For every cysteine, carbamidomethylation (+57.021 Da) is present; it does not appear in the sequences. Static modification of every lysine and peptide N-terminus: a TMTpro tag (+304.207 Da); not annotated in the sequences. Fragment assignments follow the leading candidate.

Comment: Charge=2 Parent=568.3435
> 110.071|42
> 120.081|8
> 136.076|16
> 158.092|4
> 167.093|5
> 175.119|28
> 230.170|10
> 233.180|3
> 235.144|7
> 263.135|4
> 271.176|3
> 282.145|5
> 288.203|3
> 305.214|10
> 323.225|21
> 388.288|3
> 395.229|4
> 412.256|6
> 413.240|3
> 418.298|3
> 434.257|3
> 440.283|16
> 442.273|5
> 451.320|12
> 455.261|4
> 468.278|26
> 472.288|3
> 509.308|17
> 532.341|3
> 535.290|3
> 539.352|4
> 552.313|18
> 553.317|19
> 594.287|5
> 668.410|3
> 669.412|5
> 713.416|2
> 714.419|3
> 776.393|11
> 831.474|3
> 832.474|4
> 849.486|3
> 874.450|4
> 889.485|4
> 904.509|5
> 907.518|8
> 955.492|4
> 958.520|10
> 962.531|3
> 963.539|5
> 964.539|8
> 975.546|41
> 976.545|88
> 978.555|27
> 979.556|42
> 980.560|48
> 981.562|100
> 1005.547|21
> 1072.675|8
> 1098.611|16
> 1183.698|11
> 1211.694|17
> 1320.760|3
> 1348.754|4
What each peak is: y1 +R = 175.119 | y2 +L = 288.203 | y4 +PS = 472.288 | y6 +VP = 668.410 | b1 +Y = 468.278 | y1-NH3 = 158.092 | y2-NH3 = 271.176 | y4-NH3 = 455.261 | y5-NH3 = 552.313 | a1 = 440.283 | a2 = 539.352 | Y immonium = 136.076 | whole tag = 305.214
Putative IDs: {"YVPPSLR": "moderate, 75%", "YVPPSIR": "very low, 15%"}
The I/L forms fit the peaks equally well.
Observed mass: 1134.672 Da

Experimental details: This one is from Rattus norvegicus. Conditions of this sample: material: hippocampus; time: young adult (8 weeks old at start); tmt mix: ethanol gavage and water gavage rats; fraction: 8. Digestion of the proteins employed trypsin. The mass spectrometer was Q Exactive HF.